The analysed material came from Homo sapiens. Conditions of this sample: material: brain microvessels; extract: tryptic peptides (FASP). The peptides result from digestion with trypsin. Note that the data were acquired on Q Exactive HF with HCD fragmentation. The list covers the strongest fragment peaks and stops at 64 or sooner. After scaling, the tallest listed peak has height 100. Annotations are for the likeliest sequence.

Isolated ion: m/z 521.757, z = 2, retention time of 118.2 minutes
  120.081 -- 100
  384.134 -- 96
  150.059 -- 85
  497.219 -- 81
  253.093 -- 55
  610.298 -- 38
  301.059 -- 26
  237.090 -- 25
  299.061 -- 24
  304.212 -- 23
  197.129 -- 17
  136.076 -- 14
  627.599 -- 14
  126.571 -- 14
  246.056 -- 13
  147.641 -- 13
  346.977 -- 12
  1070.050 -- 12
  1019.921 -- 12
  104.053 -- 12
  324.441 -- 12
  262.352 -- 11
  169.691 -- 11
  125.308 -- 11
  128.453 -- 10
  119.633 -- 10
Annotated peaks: 150.06: y1; 237.09: y2; 253.09: b2; 384.13: b3; 497.22: b4; 610.30: b5; 197.13: internal-PV; 104.05: imm. M
Call: DHMLIPVSM
ID confidence: 0.99
Modifications: none
Share of listed intensity explained: 54%
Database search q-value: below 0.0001
Protein: N(G),N(G)-dimethylarginine dimethylaminohydrolase 1 (DDAH1, O94760)
Protein positions: 254-262
Protein's organism: Homo sapiens
Measured neutral mass: 1041.499 Da
Order not fixed by the main ion series: D1-H2, P6-V7